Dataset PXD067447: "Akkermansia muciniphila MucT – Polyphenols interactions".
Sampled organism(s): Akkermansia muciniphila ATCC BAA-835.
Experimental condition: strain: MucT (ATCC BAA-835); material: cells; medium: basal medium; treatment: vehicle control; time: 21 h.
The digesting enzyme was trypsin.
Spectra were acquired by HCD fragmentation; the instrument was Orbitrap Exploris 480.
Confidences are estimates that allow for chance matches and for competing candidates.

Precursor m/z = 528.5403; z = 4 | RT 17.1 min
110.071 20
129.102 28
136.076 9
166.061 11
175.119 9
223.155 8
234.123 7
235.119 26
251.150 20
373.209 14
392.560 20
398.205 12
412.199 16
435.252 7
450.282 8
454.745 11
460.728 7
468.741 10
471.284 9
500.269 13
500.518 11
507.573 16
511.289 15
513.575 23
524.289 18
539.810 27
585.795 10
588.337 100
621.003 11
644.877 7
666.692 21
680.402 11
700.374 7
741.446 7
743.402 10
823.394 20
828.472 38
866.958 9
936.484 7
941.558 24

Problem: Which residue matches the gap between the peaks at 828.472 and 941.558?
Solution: Taking the difference yields 113.086, in agreement with leucine or isoleucine (L/I), residue mass 113.084.

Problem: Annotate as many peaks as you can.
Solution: 110.071 imm H, 129.102 y_1-H2O+, 136.076 imm Y, 223.155 a_2+, 235.119 int. PH, 251.150 b_2+, 392.560 y_9+++, 412.199 b_7++, 450.282 y_3+, 468.741 b_8++, 471.284 y_7++, 500.269 y_16++++, 500.518 y_16++++ isotope, 524.289 parent-NH3++++, 539.810 y_8++, 585.795 b_10++, 588.337 y_9++, 621.003 y_15+++, 644.877 y_10++, 666.692 y_16+++, 680.402 y_11++, 741.446 y_5+, 823.394 b_7+, 828.472 y_6+, 866.958 y_14++, 936.484 b_8+, 941.558 y_7+

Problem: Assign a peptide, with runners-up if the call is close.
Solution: LHKDEEALPHISYKFRK (confidence 0.99)